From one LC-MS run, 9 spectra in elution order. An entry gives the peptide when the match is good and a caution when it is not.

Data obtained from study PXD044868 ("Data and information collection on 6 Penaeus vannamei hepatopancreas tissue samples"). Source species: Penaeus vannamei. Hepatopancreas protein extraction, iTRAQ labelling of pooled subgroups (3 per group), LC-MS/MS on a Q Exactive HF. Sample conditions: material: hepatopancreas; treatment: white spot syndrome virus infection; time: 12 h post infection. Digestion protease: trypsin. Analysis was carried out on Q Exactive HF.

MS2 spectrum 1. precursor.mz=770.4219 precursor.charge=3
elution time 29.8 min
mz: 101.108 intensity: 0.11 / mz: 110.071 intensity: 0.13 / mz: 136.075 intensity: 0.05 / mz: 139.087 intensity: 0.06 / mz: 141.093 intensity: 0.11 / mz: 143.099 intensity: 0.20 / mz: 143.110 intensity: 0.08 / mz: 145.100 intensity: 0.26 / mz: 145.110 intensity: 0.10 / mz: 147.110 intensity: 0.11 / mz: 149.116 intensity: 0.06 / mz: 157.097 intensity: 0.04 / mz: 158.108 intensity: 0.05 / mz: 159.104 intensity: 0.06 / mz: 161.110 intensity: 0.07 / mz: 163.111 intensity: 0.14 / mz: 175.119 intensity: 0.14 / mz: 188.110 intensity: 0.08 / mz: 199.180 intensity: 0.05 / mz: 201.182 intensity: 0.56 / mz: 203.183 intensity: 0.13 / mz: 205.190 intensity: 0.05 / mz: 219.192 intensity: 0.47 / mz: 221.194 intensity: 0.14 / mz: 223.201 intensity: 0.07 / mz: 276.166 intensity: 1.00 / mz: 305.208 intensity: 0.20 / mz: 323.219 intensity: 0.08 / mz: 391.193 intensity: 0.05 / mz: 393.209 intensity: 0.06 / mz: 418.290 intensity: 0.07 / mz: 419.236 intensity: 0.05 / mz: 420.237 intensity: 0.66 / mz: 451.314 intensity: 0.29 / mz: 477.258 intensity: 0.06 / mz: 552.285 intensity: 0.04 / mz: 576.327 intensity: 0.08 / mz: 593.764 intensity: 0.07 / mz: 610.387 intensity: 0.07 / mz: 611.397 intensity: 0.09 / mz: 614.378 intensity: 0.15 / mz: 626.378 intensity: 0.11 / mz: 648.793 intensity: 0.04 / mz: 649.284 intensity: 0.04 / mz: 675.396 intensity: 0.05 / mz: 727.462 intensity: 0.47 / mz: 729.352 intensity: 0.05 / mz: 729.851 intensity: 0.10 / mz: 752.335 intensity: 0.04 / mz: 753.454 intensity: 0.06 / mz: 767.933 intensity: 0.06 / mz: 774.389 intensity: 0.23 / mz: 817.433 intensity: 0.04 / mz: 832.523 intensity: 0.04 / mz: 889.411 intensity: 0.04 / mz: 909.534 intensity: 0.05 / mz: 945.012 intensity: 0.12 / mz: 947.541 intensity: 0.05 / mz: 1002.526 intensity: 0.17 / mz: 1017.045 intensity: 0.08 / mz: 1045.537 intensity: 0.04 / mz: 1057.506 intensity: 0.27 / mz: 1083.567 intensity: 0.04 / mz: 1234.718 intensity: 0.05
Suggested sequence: (itraq8)-N(deam)GVVSGK(itraq8)PADFHVDTR picked at isotope +1
Conf.: 90%
Intensity explained: 37% | Backbone bonds with an ion: 10 of 15 | Taxon: Penaeus vannamei | Residues whose order the peaks leave open: S5-K7, P8-A9, F11-V13
Ions assigned: immonium H at 110.071, y1 at 175.119, y2 at 276.166, y3 at 391.193, b1 at 420.237, b2 at 477.258, b3 at 576.327, b7²⁺ at 626.378, b4 at 675.396, b10²⁺ at 767.933, y6 at 774.389, y12²⁺ at 817.433, y7 at 889.411, y15²⁺ at 945.012, b14²⁺ at 1017.045, y9 at 1057.506, b7-NH3 at 1234.718

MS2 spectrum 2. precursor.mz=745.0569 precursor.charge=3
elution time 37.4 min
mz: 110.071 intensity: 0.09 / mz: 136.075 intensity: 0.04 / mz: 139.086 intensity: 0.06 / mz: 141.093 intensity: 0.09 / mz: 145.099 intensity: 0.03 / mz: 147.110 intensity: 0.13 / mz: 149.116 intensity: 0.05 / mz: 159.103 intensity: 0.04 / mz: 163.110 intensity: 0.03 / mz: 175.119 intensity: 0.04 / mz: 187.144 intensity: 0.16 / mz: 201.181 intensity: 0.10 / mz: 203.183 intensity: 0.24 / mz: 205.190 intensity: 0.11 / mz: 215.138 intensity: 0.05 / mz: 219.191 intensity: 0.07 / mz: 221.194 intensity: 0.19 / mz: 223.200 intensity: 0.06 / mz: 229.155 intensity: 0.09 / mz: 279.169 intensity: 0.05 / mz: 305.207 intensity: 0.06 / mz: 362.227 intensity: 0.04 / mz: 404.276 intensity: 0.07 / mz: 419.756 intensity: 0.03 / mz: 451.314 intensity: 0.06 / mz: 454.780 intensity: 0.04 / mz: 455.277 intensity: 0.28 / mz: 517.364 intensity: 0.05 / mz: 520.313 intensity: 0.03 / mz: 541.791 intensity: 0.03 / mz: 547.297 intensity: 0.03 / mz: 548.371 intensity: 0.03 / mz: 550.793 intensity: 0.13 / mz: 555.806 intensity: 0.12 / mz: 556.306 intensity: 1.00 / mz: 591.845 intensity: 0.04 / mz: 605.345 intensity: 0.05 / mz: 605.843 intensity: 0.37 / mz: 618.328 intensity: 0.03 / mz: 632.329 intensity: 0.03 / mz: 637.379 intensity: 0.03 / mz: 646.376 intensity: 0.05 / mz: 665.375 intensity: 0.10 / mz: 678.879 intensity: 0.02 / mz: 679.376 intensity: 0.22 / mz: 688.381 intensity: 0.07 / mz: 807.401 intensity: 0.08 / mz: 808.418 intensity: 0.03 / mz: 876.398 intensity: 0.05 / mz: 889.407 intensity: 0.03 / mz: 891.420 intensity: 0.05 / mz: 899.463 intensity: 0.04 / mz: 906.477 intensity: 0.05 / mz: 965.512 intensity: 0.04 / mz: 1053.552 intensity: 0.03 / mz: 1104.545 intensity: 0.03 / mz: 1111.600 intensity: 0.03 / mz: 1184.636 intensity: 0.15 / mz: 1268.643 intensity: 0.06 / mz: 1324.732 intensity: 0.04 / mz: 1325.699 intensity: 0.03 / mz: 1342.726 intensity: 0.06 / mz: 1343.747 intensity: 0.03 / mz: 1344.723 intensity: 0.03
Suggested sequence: (itraq8)-VIHTTEDYAFN(deam)DAK(itraq8)
Conf.: 35%
Ions assigned: immonium H at 110.071, immonium Y at 136.075, b1 at 404.276, b5-H2O²⁺ at 419.756, y1 at 451.314, b2 at 517.364, b7-H2O²⁺ at 541.791, b7²⁺ at 550.793, b8²⁺ at 632.329, y3 at 637.379, y5 at 899.463

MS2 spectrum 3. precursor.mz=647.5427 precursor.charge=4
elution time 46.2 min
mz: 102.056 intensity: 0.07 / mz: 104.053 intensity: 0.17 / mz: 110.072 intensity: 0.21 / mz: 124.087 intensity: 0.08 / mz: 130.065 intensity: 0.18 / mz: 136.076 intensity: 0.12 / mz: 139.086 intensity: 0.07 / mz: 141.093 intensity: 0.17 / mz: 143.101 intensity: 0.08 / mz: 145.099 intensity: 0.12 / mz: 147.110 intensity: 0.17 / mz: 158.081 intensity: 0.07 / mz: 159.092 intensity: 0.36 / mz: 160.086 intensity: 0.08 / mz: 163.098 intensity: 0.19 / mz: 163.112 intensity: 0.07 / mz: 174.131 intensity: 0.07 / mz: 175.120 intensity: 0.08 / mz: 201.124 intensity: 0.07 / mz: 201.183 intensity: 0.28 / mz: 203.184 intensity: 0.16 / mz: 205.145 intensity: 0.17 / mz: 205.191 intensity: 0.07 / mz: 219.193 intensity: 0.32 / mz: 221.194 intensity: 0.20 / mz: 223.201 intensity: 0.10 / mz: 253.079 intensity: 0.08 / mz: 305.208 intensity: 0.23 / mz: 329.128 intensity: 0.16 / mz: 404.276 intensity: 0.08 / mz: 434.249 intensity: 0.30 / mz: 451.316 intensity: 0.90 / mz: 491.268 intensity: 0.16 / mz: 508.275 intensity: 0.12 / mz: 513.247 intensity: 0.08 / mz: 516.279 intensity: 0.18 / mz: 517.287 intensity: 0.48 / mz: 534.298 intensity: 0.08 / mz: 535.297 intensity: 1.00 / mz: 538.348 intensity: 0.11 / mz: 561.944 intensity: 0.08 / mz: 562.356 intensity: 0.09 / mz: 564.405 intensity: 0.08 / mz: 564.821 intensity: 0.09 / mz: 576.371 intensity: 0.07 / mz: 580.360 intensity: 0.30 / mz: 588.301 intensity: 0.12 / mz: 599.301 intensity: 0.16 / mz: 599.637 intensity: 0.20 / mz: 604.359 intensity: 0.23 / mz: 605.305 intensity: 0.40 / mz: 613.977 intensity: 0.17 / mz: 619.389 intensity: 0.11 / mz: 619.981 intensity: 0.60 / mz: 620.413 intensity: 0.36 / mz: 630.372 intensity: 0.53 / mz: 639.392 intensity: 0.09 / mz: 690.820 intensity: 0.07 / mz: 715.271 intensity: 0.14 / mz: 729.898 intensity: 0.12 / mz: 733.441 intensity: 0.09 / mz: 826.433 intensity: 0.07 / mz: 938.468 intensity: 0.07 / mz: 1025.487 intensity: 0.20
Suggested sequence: C(cam)PAVDGDFPTFFAHPDDC(cam)SK(itraq8)
Conf.: 90%
Mass error: -1.7 ppm | Intensity explained: 15% | Backbone bonds with an ion: 6 of 19 | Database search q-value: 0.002 | Residues whose order the peaks leave open: C1-A3, V4-D7, F8-F11, F12-H14, P15-C18
Ions assigned: immonium H at 110.072, b3 at 329.128, y1 at 451.316, y6²⁺ at 513.247, y2 at 538.348, y9²⁺ at 690.820, b7 at 715.271, y6 at 1025.487

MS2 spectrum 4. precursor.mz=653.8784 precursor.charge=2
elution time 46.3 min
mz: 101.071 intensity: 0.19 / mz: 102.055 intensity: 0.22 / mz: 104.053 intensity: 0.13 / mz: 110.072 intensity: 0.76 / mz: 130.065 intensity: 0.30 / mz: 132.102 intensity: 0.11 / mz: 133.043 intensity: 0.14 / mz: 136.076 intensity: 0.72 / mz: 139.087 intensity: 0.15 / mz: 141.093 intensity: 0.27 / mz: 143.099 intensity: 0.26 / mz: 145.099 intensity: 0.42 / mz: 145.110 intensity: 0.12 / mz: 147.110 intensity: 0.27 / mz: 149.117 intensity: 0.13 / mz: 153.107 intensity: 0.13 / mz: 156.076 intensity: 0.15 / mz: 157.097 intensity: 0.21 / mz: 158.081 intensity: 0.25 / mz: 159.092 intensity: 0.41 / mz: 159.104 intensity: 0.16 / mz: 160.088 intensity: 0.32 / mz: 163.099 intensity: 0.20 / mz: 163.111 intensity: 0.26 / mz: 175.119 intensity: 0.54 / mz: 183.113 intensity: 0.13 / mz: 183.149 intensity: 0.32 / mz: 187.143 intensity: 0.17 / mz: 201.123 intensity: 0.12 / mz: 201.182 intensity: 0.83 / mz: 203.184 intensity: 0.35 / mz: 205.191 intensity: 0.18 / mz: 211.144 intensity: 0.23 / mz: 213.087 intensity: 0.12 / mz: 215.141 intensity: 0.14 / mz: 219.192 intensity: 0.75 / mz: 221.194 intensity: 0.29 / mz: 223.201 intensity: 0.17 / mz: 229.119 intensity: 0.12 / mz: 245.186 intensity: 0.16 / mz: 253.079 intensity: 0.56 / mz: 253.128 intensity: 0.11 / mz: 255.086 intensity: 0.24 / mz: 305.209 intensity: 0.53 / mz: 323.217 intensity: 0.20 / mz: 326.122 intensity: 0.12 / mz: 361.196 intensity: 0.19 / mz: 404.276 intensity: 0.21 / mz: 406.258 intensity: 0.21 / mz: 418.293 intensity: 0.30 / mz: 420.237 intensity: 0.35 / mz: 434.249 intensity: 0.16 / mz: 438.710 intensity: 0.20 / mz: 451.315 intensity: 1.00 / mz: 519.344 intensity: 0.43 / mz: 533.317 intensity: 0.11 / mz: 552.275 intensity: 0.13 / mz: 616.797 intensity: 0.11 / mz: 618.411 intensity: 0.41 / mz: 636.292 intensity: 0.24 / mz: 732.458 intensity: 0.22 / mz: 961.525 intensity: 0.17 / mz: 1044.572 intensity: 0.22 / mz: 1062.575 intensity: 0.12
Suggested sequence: (itraq8)-TLVNNDTLL
Conf.: 85%
Mass error: -1.9 ppm | Intensity explained: 12% | Backbone bonds with an ion: 7 of 8 | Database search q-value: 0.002 | Taxon: Penaeus vannamei | Peptide ends: one end was not made by the enzyme | Residues whose order the peaks leave open: N5-D6
Ions assigned: y1 at 132.102, y2 at 245.186, b1 at 406.258, b2 at 519.344, b3 at 618.411, b4 at 732.458, b6 at 961.525, b7-H2O at 1044.572, b7 at 1062.575

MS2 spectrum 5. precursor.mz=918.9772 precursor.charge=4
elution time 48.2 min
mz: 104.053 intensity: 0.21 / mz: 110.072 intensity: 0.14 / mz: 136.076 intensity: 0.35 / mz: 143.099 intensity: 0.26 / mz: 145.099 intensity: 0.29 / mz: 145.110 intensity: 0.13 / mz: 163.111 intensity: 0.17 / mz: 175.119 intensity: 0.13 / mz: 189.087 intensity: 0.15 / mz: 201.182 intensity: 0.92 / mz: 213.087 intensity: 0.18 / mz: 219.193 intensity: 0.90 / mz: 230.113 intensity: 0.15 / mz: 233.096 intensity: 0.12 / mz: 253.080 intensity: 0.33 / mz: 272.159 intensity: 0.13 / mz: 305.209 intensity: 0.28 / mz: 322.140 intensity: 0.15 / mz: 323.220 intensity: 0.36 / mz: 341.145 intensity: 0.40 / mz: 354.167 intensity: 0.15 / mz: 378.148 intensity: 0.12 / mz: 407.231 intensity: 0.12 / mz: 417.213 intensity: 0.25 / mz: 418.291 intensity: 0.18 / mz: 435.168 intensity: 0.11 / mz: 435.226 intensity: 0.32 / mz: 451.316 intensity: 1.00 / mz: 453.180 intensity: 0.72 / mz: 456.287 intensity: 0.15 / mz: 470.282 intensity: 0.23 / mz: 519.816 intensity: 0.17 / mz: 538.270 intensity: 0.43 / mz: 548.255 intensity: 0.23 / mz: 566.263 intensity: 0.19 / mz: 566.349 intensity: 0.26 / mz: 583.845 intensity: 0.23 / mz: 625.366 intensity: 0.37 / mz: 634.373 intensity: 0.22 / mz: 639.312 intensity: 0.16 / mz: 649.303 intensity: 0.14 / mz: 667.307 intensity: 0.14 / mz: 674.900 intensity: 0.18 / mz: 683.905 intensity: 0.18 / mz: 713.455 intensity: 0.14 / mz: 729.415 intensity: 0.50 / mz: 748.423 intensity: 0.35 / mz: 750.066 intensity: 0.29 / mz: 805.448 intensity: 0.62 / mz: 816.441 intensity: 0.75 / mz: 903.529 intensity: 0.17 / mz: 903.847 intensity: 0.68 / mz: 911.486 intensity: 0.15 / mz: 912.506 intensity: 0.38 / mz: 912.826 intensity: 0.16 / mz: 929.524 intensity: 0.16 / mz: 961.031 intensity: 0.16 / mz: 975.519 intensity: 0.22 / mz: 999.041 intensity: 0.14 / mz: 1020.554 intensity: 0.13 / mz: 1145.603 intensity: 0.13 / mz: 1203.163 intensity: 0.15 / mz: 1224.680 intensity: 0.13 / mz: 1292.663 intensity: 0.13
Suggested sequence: (itraq8)-LSSHPIVQTVENPDQINAMFDTISYDK(itraq8) picked at isotope +2
Conf.: 85%
Other possibilities: (itraq8)-LSSHPIVQTVENPDQIN(deam)AMFDTISYDK(itraq8) picked at isotope +1 [15%]
The 1 Da shift has two readings: isotope or deamidation.
Intensity explained: 46% | Backbone bonds with an ion: 17 of 26 | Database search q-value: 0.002 | Taxon: Penaeus vannamei | Residues whose order the peaks leave open: S2-H4, P5-I6, P13-D14, I16-M19, D21-T22, S24-Y25
Ions assigned, taking the likeliest candidate: immonium M at 104.053, immonium H at 110.072, immonium Y at 136.076, int PD at 213.087, int QT at 230.113, int ENP at 341.145, b1 at 418.291, y1 at 451.316, b6²⁺ at 470.282, b7²⁺ at 519.816, y2 at 566.349, b8²⁺ at 583.845, b9-H2O²⁺ at 625.366, b9²⁺ at 634.373, int PDQINA at 639.312, b10-H2O²⁺ at 674.900, b10²⁺ at 683.905, b4 at 729.415, b11²⁺ at 748.423, b12²⁺ at 805.448, y4 at 816.441, b14²⁺ at 911.486, y5-NH3 at 912.506, y5 at 929.524, b15²⁺ at 975.519, y7 at 1145.603, y8 at 1292.663

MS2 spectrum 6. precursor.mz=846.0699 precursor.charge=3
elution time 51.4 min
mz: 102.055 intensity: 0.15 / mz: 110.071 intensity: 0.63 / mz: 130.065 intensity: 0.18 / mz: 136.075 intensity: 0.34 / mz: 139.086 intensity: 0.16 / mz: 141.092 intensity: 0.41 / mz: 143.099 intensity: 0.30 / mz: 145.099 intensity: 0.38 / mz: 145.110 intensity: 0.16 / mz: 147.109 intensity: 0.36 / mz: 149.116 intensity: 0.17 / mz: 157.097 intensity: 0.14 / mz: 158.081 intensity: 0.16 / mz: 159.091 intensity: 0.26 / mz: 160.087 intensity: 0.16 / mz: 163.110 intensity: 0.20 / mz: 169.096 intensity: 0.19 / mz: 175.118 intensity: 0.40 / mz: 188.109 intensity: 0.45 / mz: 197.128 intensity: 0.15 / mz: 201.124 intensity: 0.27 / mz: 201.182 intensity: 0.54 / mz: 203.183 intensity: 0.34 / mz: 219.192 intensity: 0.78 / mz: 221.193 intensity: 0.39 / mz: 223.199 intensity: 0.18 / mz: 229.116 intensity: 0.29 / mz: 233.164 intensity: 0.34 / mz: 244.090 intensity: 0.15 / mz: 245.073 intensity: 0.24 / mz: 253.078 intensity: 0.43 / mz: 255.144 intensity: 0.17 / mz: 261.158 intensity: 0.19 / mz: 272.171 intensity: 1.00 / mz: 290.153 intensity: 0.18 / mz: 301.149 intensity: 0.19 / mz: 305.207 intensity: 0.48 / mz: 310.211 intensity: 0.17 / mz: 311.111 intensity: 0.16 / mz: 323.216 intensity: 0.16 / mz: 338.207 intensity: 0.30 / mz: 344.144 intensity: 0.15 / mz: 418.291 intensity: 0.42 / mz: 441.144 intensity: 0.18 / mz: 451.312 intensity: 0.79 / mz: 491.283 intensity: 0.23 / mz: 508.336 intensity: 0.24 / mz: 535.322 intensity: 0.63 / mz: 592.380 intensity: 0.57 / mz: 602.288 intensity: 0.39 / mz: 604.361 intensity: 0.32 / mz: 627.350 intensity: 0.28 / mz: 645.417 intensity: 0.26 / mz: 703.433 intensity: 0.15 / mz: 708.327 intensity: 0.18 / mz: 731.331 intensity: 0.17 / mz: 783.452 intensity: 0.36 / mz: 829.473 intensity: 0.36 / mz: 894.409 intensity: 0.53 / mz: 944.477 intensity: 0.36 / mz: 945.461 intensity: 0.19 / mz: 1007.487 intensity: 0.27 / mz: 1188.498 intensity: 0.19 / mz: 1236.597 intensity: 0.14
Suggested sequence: VLDHENWILDLDEVNESNEPR
Conf.: 90%
Mass error: +0.0 ppm | Intensity explained: 23% | Backbone bonds with an ion: 8 of 20 | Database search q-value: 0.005 | Taxon: Penaeus vannamei | Residues whose order the peaks leave open: V1-N6, L9-L11, D12-N15, S17-E19
Ions assigned: immonium E at 102.055, immonium H at 110.071, immonium W at 159.091, y1 at 175.118, y2-NH3 at 255.144, y2 at 272.171, int DLD at 344.144, y5 at 602.288, b6 at 708.327, y6 at 731.331, b7 at 894.409, b8 at 1007.487, y10 at 1188.498

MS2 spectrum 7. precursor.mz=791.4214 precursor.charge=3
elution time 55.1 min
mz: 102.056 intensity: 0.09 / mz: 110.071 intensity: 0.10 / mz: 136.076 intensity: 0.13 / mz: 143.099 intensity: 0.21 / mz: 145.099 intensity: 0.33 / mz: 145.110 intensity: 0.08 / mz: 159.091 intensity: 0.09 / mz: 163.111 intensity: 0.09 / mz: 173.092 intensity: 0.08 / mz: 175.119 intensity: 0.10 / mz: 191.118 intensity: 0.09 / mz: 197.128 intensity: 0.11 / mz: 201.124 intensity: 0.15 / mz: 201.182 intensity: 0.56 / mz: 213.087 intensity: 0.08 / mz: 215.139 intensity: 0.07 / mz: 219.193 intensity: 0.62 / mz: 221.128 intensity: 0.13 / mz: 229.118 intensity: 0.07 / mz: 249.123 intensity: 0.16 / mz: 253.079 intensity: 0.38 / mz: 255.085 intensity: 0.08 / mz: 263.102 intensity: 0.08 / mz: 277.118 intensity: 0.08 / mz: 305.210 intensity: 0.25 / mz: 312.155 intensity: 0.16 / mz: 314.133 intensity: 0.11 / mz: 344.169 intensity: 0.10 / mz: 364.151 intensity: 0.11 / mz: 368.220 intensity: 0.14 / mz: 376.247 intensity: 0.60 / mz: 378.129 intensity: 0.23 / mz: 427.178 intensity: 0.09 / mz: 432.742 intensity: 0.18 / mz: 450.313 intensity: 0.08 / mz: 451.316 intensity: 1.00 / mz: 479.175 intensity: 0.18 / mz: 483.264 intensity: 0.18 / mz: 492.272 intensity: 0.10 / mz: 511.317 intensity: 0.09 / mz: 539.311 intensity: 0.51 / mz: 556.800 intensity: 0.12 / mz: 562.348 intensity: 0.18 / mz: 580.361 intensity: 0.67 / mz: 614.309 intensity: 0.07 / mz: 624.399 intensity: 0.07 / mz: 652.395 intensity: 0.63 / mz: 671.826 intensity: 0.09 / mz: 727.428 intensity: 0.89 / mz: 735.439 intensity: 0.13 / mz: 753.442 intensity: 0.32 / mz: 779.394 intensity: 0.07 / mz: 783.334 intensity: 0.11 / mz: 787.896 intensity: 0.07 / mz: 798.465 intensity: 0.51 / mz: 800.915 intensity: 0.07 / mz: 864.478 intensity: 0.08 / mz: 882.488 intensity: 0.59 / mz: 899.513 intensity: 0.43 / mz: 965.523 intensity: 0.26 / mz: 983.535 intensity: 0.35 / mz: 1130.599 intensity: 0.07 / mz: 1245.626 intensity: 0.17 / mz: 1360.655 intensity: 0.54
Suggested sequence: (itraq8)-AYLTETFDDLTAFEK(itraq8)
Conf.: 99%
Mass error: +0.6 ppm | Intensity explained: 69% | Backbone bonds with an ion: 14 of 14 | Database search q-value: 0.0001 | Taxon: Penaeus vannamei | Peptide ends: one end was not made by the enzyme | Residues whose order the peaks leave open: none
Ions assigned: immonium E at 102.056, immonium Y at 136.076, int TA at 173.092, int LT-H2O at 197.128, int DL-CO at 201.124, int LT at 215.139, int TF-CO at 221.128, int DL at 229.118, int TF at 249.123, int FD at 263.102, int FE at 277.118, tag ion at 305.210, int TFD at 364.151, b1 at 376.247, int FDD at 378.129, y1 at 451.316, int TFDD at 479.175, a2 at 511.317, b2 at 539.311, y2-H2O at 562.348, y2 at 580.361, a3 at 624.399, b3 at 652.395, y3 at 727.428, b4-H2O at 735.439, b4 at 753.442, y4 at 798.465, b5-H2O at 864.478, b5 at 882.488, y5 at 899.513, b6-H2O at 965.523, b6 at 983.535, b7 at 1130.599, b8 at 1245.626, b9 at 1360.655

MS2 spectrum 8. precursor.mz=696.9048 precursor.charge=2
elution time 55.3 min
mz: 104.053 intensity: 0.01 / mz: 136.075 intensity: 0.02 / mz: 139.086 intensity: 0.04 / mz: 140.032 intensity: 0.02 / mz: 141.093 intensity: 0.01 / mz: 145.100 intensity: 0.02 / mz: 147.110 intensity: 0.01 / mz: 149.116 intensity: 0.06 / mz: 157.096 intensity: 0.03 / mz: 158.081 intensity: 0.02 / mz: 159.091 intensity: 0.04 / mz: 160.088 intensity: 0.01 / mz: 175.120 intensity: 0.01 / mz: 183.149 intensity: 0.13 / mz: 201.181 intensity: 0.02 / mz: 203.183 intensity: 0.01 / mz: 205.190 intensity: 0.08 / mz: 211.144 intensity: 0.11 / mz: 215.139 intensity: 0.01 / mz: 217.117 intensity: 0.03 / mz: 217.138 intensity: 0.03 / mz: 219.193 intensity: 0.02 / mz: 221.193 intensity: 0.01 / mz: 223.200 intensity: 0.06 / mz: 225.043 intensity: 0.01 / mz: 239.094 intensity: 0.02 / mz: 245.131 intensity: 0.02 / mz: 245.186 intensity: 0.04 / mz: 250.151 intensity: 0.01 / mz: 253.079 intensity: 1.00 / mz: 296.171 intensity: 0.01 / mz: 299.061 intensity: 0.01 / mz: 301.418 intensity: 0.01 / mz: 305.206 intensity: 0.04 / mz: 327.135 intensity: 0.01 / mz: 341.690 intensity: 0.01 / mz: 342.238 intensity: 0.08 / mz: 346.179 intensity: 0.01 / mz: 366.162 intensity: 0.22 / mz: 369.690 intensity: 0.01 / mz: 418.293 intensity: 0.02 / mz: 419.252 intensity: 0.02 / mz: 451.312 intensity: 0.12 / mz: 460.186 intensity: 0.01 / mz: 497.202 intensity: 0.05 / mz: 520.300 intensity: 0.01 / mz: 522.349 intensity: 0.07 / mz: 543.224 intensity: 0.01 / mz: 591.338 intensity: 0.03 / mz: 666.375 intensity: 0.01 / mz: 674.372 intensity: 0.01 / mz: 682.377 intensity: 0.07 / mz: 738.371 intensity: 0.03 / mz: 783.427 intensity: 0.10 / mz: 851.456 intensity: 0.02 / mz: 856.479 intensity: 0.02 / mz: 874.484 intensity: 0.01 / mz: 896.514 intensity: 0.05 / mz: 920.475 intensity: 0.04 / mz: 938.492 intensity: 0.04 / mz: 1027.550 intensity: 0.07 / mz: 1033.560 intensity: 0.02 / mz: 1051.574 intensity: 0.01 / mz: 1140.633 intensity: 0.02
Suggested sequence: (itraq8)-NTAM(ox)ISIPLL
Conf.: 90%
Mass error: -3.6 ppm | Intensity explained: 12% | Backbone bonds with an ion: 8 of 9 | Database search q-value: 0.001 | Peptide ends: one end was not made by the enzyme | Residues whose order the peaks leave open: none
Ions assigned: immonium M at 104.053, y2 at 245.186, y3 at 342.238, b1 at 419.252, b2 at 520.300, b3 at 591.338, b4-CH4SO at 674.372, b4 at 738.371, b5 at 851.456, b6-CH4SO at 874.484, b6-H2O at 920.475, b6 at 938.492, b7-H2O at 1033.560, b7 at 1051.574

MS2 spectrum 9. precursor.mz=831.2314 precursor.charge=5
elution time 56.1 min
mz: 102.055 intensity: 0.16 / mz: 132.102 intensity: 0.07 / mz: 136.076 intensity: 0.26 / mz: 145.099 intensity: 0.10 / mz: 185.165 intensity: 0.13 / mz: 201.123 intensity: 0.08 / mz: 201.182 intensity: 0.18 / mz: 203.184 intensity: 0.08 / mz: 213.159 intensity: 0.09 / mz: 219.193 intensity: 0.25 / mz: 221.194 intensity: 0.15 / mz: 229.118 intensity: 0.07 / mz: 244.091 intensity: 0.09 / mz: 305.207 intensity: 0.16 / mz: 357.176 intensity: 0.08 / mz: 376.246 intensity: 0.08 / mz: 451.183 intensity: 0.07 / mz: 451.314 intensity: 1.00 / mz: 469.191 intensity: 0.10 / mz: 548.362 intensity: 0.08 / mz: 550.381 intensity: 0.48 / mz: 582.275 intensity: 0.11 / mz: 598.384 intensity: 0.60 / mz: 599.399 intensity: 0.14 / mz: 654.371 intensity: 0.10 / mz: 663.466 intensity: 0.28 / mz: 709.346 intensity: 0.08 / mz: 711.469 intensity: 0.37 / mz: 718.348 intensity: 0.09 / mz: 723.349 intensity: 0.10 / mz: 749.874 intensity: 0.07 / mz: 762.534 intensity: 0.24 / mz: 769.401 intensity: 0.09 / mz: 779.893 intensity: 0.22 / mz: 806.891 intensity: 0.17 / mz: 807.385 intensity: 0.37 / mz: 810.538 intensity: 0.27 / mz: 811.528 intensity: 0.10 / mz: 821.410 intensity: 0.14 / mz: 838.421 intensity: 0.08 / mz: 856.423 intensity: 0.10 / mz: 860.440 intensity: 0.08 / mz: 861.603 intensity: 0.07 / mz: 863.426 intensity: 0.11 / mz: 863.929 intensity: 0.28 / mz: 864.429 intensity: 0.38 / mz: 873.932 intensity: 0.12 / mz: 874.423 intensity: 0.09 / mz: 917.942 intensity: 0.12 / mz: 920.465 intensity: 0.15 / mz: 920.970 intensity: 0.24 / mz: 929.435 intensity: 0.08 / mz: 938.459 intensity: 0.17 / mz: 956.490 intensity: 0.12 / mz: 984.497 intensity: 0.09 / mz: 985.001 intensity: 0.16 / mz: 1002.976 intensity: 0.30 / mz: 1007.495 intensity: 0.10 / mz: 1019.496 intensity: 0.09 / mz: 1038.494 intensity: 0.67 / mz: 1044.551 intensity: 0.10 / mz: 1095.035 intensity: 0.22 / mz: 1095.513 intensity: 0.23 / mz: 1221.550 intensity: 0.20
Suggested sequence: (itraq8)-AAASATDDHPFGITSEEALFTEYGLSADGIVLFK(itraq8)
Conf.: 90%
Mass error: +0.1 ppm | Intensity explained: 46% | Backbone bonds with an ion: 13 of 33 | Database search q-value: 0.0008 | Peptide ends: one end was not made by the enzyme | Residues whose order the peaks leave open: A2-D8, H9-G12, T14-S15, F20-I30
Ions assigned: immonium E at 102.055, immonium Y at 136.076, int IV-CO at 185.165, int LS at 201.123, int IV at 213.159, int ADG at 244.091, int ADGI at 357.176, b1 at 376.246, int TEYG at 451.183, y1 at 451.314, y2 at 598.384, y3 at 711.469, b12²⁺ at 723.349, b13²⁺ at 779.893, y4 at 810.538, b14-H2O²⁺ at 821.410, b15²⁺ at 873.932, b16²⁺ at 938.459, b17²⁺ at 1002.976, b8 at 1007.495, b18²⁺ at 1038.494, b19²⁺ at 1095.035